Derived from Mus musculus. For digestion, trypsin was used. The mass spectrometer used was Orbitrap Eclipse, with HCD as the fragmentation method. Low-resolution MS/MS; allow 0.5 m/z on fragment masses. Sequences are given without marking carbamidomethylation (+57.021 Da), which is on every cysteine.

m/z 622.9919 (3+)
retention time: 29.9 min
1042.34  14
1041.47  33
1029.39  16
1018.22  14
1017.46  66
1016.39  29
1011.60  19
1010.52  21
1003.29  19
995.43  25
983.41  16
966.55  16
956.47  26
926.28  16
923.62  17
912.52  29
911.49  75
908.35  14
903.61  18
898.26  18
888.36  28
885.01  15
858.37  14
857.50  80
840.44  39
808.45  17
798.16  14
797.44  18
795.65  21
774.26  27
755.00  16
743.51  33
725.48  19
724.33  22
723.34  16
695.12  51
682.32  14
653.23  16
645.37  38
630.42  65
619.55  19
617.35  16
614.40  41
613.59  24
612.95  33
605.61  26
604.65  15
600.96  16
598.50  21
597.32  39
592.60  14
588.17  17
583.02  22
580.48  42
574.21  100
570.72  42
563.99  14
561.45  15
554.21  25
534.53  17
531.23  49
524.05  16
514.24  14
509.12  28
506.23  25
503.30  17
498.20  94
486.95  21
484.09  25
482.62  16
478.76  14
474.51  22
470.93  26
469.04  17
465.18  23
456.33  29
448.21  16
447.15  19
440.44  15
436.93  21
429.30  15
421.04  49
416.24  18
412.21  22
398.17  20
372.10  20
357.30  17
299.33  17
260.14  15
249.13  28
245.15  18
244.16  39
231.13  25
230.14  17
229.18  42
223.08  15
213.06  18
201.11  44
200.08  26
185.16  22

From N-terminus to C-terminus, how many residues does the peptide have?
It contains 16 residues.

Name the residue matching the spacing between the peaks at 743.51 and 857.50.
A difference of 113.99 is observed; it matches asparagine (N), residue mass 114.04.

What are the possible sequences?
* RLQAQQDAVNIVCHSK [confident, 99%]

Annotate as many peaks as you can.
y4 531.23, y5 630.42, y6 743.51, y7 857.50, y8 956.47, y8^2+ 478.76, b3 398.17, b5 597.32, b5^2+ 299.33, b7 840.44, b7^2+ 421.04, b8 911.49, b8^2+ 456.33, b9 1010.52, b11^2+ 619.55, y9^2+ or y4-17 514.24, y7 M+1 858.37, b8 M+1 912.52

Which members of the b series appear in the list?
b3, b5, b7, b8, b9 and b11.

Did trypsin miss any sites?
Total missed: 1 (after R1).

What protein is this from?
26S proteasome non-ATPase regulatory subunit 4 (Psmd4, O35226), residues 25 to 40.

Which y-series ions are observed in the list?
y4, y5, y6, y7 and y8.